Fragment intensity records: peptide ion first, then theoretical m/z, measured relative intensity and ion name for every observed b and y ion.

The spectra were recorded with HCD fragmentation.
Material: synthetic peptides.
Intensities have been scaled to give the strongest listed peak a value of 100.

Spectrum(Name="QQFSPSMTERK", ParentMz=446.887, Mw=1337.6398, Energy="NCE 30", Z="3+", mz=[424.718, 533.304, 751.377, 664.345, 468.234, 848.429, 432.257, 147.113, 303.214, 541.769, 376.192, 267.156, 491.225, 332.676, 588.278, 257.124, 596.774, 935.461, 404.193, 152.111], intensity=[100, 67, 49, 47, 38, 24, 16, 12, 10, 9, 8, 8, 7, 6, 6, 5, 4, 4, 3, 2], ann=["y7++", "y4", "y6", "y5", "y8++", "y7", "y3", "y1", "y2", "y9++", "y6++", "y4++", "b4", "y5++", "b5", "b2", "b10++", "y8", "b3", "y2++"])

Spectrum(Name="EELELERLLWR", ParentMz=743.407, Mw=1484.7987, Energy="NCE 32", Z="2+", mz=[614.364, 175.119, 678.885, 493.301, 259.092, 372.237, 1311.694, 1125.615, 587.366, 361.198, 372.177, 474.282, 501.219, 899.447, 1012.531, 557.822, 436.759, 656.351, 985.594, 872.510, 450.227, 506.769, 1114.637, 563.311], intensity=[100, 68, 44, 42, 40, 36, 25, 21, 19, 18, 14, 12, 10, 9, 6, 5, 2, 2, 2, 2, 2, 2, 2, 1], ann=["y9++", "y1", "y10++", "y7++", "b2", "y5++", "b10", "b9", "y4", "y2", "b3", "y3", "b4", "b7", "b8", "y8++", "y6++", "b10++", "y7", "y6", "b7++", "b8++", "y8", "b9++"])

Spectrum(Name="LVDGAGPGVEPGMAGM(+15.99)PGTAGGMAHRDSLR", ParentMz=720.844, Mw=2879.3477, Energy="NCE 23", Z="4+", mz=[713.354, 662.642, 475.905, 815.383, 895.452, 993.459, 850.901, 766.409, 456.245, 786.872, 1049.526, 809.044, 213.160, 664.828, 790.037, 705.656, 667.341, 567.603, 524.917, 513.267, 550.275, 636.317, 1180.567, 585.793, 944.932, 1308.625, 611.284, 543.924, 328.187, 916.422, 1455.661, 890.072, 1251.604, 1057.980, 375.235, 385.208, 175.119, 610.320], intensity=[100, 60, 25, 18, 15, 12, 12, 11, 6, 6, 6, 5, 5, 5, 5, 5, 5, 4, 4, 4, 3, 3, 3, 3, 3, 2, 2, 2, 2, 2, 2, 2, 2, 1, 1, 1, 1, 1], ann=["y14++", "y20+++", "y14+++", "y16++", "b10", "y20++", "y17++", "b9", "b5", "y15++", "b12", "y25+++", "b2", "y13++", "y24+++", "y21+++", "b8", "y17+++", "y15+++", "b6", "y10++", "y12++", "b13", "y11++", "y19++", "b15", "y18+++", "y16+++", "b3", "y18++", "b16", "y28+++", "b14", "y21++", "y3", "b4", "y1", "b7"])

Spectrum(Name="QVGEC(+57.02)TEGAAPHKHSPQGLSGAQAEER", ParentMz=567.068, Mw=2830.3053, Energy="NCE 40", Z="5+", mz=[504.241, 304.162, 433.204, 175.119, 632.300, 760.358, 847.390, 228.134, 414.198, 252.624, 1017.496], intensity=[100, 57, 43, 40, 24, 10, 10, 9, 6, 4, 3], ann=["y4", "y2", "y3", "y1", "y5", "y7", "y8", "b2", "b4", "y4++", "y10"])

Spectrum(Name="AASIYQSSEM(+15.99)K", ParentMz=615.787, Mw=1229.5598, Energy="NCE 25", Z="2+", mz=[888.377, 725.313, 597.255, 230.114, 1088.493, 544.750, 444.692, 143.081, 343.198, 510.223, 1001.461, 580.269, 294.148, 147.113, 506.261, 501.234, 423.191, 634.320], intensity=[100, 40, 36, 27, 22, 22, 21, 19, 14, 14, 13, 10, 8, 8, 7, 6, 4, 4], ann=["y7", "y6", "y5", "b3", "y9", "y9++", "y7++", "b2", "b4", "y4", "y8", "y10++", "y2", "y1", "b5", "y8++", "y3", "b6"])

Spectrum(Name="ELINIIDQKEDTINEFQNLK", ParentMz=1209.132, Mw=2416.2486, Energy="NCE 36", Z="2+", mz=[243.134, 470.261, 356.218, 374.240, 892.452, 583.345, 649.367, 1106.584, 147.113, 260.197, 1350.654, 778.409, 502.298, 1221.611, 1721.834], intensity=[100, 80, 39, 39, 30, 29, 23, 20, 20, 20, 20, 14, 9, 7, 7], ann=["b2", "b4", "b3", "y3", "y7", "b5", "y5", "y9", "y1", "y2", "y11", "y6", "y4", "y10", "y14"])

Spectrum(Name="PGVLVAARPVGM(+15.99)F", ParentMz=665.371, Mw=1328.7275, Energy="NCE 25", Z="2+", mz=[864.440, 367.234, 254.150, 963.508, 466.302, 793.403, 1076.592, 582.832, 764.478, 155.081, 566.264, 537.340, 722.365, 166.086, 960.599, 370.143, 608.377, 1232.682, 313.122, 1175.661], intensity=[100, 79, 79, 77, 53, 42, 41, 30, 30, 27, 26, 21, 17, 15, 11, 10, 9, 8, 8, 4], ann=["y8", "b4", "b3", "y9", "b5", "y7", "y10", "b12++", "b8", "b2", "y5", "b6", "y6", "y1", "b10", "y3", "b7", "y12", "y2", "y11"])

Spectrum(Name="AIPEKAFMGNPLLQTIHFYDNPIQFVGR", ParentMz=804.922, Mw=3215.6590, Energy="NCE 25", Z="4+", mz=[606.336, 1011.520, 974.507, 1201.104, 185.128, 478.277, 1079.576, 408.740, 816.473, 720.053, 917.965, 1059.529, 1144.083, 719.420, 930.516, 232.140, 931.503, 1165.108, 746.870, 936.155, 1031.049, 1045.542, 331.209, 1230.628, 1086.569, 1339.681, 803.412, 530.268, 1208.606, 853.936, 578.795, 1304.162, 465.761, 1492.733, 175.119, 1306.172, 1355.674, 635.337, 1136.597, 303.672, 621.338, 801.072, 945.486, 1493.270], intensity=[100, 81, 32, 31, 28, 27, 22, 22, 15, 14, 12, 10, 9, 9, 9, 8, 7, 7, 7, 6, 6, 6, 5, 5, 5, 5, 4, 4, 4, 4, 3, 3, 3, 3, 3, 3, 3, 2, 2, 2, 2, 2, 2, 2], ann=["y5", "y26+++", "y16++", "b21++", "b2", "y4", "y18++", "y7++", "y7", "y18+++", "y15++", "b10", "b20++", "y6", "y8", "y2", "b17++", "y20++", "y12++", "y24+++", "y17++", "y9", "y3", "y21++", "b19++", "y23++", "y13++", "b10++", "y10", "y14++", "b11++", "y22++", "y8++", "y12", "y1", "b23++", "y11", "b12++", "y19++", "y5++", "b17+++", "b21+++", "b9", "b26++"])

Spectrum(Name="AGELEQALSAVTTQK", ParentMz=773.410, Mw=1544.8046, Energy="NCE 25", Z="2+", mz=[734.404, 918.525, 847.488, 1046.584, 258.108, 1175.627, 477.267, 500.235, 699.331, 371.193, 812.415, 647.372, 376.219, 576.335, 628.294, 147.113, 1069.552, 275.171, 1288.711, 644.859, 709.380, 129.066, 899.447], intensity=[100, 86, 85, 83, 59, 56, 55, 40, 40, 39, 32, 30, 29, 26, 25, 21, 19, 15, 13, 13, 12, 11, 11], ann=["y7", "y9", "y8", "y10", "b3", "y11", "y4", "b5", "b7", "b4", "b8", "y6", "y3", "y5", "b6", "y1", "b11", "y2", "y12", "y12++", "y13++", "b2", "b9"])